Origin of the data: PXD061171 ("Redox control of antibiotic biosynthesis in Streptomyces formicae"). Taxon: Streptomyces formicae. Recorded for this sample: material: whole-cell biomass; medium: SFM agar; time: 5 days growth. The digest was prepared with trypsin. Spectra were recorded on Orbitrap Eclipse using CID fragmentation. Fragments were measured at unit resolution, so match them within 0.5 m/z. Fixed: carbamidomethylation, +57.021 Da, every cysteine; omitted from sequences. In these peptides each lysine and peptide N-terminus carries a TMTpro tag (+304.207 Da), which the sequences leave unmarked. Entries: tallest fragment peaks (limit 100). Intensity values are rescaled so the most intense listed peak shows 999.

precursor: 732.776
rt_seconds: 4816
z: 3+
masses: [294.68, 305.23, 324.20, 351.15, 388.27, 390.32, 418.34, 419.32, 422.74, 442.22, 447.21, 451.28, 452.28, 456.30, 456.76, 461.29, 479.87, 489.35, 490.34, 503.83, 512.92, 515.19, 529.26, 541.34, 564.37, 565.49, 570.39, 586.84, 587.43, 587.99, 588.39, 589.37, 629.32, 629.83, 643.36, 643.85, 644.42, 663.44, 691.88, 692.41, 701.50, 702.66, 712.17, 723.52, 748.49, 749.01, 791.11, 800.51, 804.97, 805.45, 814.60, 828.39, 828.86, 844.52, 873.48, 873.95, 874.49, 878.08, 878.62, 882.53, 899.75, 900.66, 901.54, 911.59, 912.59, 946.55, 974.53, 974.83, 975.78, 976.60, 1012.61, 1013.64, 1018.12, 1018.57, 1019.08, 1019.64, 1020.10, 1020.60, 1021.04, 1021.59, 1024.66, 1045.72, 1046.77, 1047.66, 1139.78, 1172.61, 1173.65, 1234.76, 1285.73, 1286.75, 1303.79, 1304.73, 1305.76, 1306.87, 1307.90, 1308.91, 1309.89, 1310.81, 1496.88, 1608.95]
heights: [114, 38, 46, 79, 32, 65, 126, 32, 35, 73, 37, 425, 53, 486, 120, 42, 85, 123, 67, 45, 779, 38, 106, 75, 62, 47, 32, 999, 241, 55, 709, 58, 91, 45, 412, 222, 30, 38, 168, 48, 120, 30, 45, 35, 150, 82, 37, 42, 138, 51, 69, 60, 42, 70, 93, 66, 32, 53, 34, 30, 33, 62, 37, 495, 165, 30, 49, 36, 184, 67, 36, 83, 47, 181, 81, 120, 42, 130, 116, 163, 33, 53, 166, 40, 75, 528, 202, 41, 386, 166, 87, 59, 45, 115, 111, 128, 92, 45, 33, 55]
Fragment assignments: y2²⁺ at 294.68, b5²⁺ at 422.74, b1 at 442.22, y1 at 451.28, y1 13C at 452.28, y5²⁺ at 456.30, b7²⁺ at 479.87, y6²⁺ at 512.92, b8²⁺ at 529.26, b2 at 541.34, b9²⁺ at 586.84, y2 at 588.39, y2 13C at 589.37, b10²⁺ at 643.36, b11²⁺ at 691.88, y3 at 701.50, y3 13C at 702.66, b12²⁺ at 748.49, b13²⁺ at 804.97, y4 at 814.60, y13²⁺ at 828.39, b5 at 844.52, b14²⁺ or a6 at 873.48, y14²⁺ at 878.08, y5 at 911.59, y5 13C at 912.59, y6 at 1024.66, y7 at 1139.78, b9 at 1172.61, b9 13C at 1173.65, b10 at 1285.73, b10 13C at 1286.75, b13 at 1608.95
Interpretation: HVGFVGGVDIPLIHK (0.99)
Mods: only the fixed ones | Precursor neutral mass: 2195.306 Da